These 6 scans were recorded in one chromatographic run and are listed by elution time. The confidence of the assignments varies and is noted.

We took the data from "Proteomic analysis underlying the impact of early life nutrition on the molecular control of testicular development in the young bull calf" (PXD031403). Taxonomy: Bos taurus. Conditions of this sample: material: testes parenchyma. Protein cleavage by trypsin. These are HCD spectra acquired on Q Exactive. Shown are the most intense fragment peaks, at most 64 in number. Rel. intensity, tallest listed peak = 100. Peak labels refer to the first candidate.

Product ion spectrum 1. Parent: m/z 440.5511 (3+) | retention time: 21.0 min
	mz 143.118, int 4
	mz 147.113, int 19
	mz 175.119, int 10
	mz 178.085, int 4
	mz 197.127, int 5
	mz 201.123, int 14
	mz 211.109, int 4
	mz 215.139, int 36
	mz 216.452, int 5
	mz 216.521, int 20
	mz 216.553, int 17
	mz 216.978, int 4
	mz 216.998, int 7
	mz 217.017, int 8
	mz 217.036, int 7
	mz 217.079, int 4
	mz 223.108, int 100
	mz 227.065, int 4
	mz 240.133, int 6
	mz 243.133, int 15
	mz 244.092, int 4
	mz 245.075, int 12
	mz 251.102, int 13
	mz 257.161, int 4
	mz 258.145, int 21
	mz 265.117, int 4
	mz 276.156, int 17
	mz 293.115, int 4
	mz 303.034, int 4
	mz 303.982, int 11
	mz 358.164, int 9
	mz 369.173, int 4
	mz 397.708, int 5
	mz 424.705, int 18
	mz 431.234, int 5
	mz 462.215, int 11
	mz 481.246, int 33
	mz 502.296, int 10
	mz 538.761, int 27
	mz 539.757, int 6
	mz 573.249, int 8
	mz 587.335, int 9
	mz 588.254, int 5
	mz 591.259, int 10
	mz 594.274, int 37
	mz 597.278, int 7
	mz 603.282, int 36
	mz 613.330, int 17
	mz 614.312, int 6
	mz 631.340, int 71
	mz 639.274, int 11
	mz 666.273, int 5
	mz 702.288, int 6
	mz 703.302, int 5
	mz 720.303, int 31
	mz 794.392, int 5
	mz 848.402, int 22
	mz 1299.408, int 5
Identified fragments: 147.113 is y1 | 276.156 is y2 | 462.215 is y4 | 591.259 is y5 | 720.303 is y6 | 848.402 is y7 | 424.705 is y7++ | 481.246 is y8++ | 538.761 is y9++ | 603.282 is y10++ | 243.133 is b2 | 358.164 is b3 | 258.145 is y2-H2O | 573.249 is y5-H2O | 702.288 is y6-H2O | 594.274 is y10-H2O++ | 215.139 is a2 | 227.065 is int(ED-H2O) | 245.075 is int(ED)
Sequence: IEDIKEEGEEK isolated at M+1, near certain, 99%
Modifications: none; Source protein: High mobility group nucleosome binding domain 5 (HMGN5, A0A3Q1LWS9); Protein positions: 104-114; Residues the ladder does not order: G8-E9

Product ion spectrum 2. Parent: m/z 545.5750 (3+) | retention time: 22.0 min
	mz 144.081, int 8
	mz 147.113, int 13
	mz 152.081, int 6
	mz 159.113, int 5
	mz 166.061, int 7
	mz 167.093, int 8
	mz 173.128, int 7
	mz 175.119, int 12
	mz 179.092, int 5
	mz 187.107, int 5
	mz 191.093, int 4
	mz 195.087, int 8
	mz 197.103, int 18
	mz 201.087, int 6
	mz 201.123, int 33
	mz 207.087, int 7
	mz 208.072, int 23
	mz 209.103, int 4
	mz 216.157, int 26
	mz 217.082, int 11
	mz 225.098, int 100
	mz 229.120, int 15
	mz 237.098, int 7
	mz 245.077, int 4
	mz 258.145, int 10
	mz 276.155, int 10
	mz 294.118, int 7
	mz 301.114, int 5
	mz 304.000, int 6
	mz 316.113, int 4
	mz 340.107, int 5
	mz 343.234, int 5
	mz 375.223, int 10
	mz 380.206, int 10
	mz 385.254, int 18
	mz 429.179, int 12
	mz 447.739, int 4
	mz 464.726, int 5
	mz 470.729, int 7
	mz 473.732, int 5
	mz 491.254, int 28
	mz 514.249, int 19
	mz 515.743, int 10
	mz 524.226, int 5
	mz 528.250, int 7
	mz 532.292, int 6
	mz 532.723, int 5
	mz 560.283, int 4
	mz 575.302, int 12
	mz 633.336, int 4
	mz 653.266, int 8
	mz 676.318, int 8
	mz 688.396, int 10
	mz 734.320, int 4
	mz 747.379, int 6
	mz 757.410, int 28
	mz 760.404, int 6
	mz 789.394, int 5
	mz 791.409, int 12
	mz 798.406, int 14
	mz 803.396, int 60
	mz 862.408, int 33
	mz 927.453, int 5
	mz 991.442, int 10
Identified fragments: nothing assigned
Sequence: none found

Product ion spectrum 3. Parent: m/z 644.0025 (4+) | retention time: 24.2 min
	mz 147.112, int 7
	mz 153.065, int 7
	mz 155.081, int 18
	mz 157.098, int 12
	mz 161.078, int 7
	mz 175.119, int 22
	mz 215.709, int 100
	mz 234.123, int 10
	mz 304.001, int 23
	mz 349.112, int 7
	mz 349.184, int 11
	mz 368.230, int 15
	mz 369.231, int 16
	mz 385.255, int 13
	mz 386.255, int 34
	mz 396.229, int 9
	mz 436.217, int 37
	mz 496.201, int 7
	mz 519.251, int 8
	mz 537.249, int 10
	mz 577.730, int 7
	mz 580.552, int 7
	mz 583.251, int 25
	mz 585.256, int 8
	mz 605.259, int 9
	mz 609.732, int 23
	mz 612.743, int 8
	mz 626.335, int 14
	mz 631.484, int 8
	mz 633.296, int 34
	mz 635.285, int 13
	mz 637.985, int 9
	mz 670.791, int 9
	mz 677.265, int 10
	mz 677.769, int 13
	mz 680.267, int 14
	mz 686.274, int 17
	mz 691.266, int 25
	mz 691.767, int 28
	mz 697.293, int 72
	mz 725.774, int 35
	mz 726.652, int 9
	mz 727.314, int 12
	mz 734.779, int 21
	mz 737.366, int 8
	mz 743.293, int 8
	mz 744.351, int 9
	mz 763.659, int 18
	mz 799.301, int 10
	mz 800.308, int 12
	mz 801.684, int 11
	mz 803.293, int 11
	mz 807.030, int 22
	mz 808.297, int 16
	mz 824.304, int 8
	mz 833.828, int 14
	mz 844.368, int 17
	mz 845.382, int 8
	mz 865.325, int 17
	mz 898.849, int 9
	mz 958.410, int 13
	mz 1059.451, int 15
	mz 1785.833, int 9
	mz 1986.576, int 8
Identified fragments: 175.119 is y1 | 349.184 is y3 | 436.217 is y4 | 583.251 is y5 | 697.293 is y6 | 844.368 is y7 | 958.410 is y8 | 686.274 is y11++ | 743.293 is y13++ | 155.081 is b2 | 727.314 is b8 | 808.297 is b16++ | 865.325 is b17++ | 800.308 is b23+++ | 519.251 is y5-CH4SO | 633.296 is y6-CH4SO | 680.267 is y6-NH3 | 677.265 is y11-H2O++ | 677.769 is y11-NH3++ | 734.779 is y13-NH3++ | 234.123 is b3-H2O | 799.301 is b16-H2O++
Sequence: GPPSHGGHMDDGGYSM[Dioxidation]NFNM[Oxidation]SSSR, long shot, 30% / GPPSHGGHM[Dioxidation]DDGGYSMNFNM[Oxidation]SSSR, long shot, 5% / other, likely, 65%

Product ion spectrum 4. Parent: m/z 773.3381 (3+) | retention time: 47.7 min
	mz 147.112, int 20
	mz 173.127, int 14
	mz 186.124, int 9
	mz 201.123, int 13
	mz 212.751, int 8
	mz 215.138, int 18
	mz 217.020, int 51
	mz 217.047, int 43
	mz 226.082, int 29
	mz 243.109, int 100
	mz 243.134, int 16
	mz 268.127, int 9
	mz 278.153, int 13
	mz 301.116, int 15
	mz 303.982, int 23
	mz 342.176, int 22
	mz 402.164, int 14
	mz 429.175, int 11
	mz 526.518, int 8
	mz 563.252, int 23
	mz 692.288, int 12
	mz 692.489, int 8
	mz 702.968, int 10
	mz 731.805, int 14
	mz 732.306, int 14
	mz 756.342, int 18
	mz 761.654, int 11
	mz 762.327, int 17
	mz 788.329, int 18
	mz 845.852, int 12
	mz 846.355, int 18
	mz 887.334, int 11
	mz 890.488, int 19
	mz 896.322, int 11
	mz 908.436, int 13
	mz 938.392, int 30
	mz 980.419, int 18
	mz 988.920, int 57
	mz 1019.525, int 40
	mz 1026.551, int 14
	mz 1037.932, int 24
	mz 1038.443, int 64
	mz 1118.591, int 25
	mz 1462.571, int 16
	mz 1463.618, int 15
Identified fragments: nothing assigned
Sequence: no reliable match

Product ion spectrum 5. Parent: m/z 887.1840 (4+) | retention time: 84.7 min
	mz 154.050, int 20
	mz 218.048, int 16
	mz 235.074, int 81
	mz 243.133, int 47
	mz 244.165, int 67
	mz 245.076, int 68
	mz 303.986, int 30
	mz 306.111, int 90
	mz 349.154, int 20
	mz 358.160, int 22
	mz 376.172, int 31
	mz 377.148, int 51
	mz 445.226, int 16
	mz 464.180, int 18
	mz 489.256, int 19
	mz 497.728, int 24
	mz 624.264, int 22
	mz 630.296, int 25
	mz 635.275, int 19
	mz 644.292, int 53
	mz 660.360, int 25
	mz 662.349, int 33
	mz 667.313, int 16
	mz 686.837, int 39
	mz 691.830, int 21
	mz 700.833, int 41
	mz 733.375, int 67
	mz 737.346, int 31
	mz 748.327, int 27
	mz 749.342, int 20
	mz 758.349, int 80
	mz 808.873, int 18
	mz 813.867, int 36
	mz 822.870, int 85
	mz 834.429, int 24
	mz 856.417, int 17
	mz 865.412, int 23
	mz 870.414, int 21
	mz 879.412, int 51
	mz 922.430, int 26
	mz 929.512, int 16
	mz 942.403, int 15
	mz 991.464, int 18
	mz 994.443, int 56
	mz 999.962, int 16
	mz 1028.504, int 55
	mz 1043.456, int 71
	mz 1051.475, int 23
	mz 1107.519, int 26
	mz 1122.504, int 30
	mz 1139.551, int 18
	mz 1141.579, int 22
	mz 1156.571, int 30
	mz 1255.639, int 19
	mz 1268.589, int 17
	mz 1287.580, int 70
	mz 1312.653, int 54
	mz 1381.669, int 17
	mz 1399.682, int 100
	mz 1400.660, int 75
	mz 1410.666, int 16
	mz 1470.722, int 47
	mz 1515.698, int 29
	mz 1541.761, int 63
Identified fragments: 445.226 is y4 | 660.360 is y6 | 999.962 is y17++ | 624.264 is b5 | 737.346 is b6 | 865.412 is b7 | 994.443 is b8 | 497.728 is b8++ | 1107.519 is b9 | 991.464 is y17-NH3++
Sequence: LHDEEIQELQAQIQEQHVQIDM[Oxidation]DVSKPDLT, very likely, 90%
Modifications: oxidation on M22; Source protein: Vimentin (VIM, P48616); Protein positions: 237-266; Residues the ladder does not order: L1-E5, Q10-I13, Q14-V24, S25-K26, P27-T30

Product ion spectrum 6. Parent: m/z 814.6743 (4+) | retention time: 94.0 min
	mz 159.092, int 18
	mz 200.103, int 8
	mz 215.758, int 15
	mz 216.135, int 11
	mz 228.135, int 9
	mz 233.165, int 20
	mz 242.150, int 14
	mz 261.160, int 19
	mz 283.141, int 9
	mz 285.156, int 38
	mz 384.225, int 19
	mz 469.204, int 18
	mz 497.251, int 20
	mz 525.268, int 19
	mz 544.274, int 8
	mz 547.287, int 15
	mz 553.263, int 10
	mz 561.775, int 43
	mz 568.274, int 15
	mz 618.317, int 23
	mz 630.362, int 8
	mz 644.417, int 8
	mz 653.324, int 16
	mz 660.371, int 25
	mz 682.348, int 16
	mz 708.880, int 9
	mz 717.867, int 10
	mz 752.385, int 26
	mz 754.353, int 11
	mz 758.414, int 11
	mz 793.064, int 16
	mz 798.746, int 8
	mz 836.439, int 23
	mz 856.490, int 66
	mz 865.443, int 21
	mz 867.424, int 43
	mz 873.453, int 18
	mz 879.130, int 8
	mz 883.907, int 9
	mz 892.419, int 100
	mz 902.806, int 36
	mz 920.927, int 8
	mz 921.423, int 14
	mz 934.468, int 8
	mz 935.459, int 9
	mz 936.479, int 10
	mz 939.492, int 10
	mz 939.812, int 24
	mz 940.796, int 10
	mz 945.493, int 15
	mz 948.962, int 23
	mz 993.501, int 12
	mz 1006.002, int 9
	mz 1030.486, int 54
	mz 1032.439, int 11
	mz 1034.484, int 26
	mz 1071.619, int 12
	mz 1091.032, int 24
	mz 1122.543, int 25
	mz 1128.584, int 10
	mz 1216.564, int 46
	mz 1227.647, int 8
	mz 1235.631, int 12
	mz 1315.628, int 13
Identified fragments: 525.268 is y5 | 653.324 is y6 | 752.385 is y7 | 867.424 is y8 | 865.443 is b8 | 993.501 is b9 | 497.251 is b9++ | 1122.543 is b10 | 561.775 is b10++ | 717.867 is b14++ | 921.423 is y9-NH3 | 553.263 is b10-NH3++ | 708.880 is b14-H2O++
Sequence: AAPSRPREQEAAGIQVRPSGKMADVQGAEVK, carrying a sodium ion in place of a proton (+21.982 Da) at an undetermined site, toss-up, 40% / other, toss-up, 60%